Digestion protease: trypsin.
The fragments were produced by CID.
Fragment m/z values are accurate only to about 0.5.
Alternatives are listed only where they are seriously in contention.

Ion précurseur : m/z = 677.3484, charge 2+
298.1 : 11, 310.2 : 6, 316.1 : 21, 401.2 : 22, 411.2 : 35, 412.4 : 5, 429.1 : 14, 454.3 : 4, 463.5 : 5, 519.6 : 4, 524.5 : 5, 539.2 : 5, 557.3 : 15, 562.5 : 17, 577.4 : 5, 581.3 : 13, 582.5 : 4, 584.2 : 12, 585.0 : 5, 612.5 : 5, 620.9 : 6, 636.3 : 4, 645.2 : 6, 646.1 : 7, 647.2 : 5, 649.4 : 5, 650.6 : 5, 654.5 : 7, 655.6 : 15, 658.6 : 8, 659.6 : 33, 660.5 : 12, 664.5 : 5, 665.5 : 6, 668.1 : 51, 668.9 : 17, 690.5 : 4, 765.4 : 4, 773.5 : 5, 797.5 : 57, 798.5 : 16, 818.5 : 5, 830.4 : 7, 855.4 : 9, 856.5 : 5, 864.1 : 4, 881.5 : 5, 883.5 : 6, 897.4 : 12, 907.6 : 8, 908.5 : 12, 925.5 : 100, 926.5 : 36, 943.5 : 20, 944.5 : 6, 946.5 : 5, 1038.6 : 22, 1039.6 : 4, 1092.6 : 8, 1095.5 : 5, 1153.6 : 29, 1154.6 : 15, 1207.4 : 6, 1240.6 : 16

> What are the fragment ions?
310.2 y2
411.2 y3
581.3 y5
797.5 y7
925.5 y8
1038.6 y9
1153.6 y10
577.4 y10(2+)
1240.6 y11
620.9 y11(2+)
316.1 b3
429.1 b4
557.3 b5
773.5 b7
830.4 b8
943.5 b9
908.5 y8-NH3
298.1 b3-H2O
539.2 b5-H2O
401.2 a4
668.1 parent-H2O(2+)
412.4 y3 13C
582.5 y5 13C
798.5 y7 13C
926.5 y8 13C
944.5 b9 13C
1039.6 y9 13C
1154.6 y10 13C

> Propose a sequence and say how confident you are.
ISDIQDTGITYK
Est. probability: 99%

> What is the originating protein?
Putative peptidoglycan binding domain-containing protein (SAMN02745229_00034, A0A1M5PNN8, Butyrivibrio fibrisolvens), residues 192 to 203.

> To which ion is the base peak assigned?
m/z 925.5 corresponds to y8, i.e. the last 8 residues (QDTGITYK), charge 1+.

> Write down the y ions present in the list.
y2, y3, y5, y7, y8, y9, y10 and y11.

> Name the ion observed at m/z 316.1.
Assignment for m/z 316.1: b3, i.e. the first 3 residues (ISD), charge 1+.